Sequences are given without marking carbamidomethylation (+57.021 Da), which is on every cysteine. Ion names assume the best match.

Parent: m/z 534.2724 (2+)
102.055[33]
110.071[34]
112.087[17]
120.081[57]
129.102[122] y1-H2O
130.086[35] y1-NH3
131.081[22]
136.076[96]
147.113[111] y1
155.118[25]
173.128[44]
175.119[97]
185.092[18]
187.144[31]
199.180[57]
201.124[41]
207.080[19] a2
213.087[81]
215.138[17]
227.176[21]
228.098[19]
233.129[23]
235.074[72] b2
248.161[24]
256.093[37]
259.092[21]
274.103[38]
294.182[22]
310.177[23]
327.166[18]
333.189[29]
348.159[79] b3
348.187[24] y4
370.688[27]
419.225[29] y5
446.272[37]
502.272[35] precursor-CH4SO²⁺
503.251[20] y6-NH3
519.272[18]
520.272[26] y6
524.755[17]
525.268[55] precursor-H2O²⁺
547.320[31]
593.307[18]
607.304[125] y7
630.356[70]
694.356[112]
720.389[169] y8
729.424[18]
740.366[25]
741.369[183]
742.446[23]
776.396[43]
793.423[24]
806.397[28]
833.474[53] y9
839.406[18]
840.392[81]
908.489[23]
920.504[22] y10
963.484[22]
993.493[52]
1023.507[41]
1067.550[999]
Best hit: M[+15.9949]SILSTAGSGK
Conf.: high
Theoretical neutral mass: 1066.5329 Da
Bonds covered: 8 of 10

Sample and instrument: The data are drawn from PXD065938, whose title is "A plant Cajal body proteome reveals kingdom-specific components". The sample material stems from Nicotiana benthamiana. Conditions of this sample: material: leaf nuclear fractions and isolated Cajal bodies; extract: fluorescence-activated sorted nuclei and particles, crosslink reversed; method: label-free, Orbitrap Exploris 480, top20 HCD; pooled peak list. The protease used was trypsin. Fragment peaks have been charge-reduced to 1+ wherever their charge could be determined.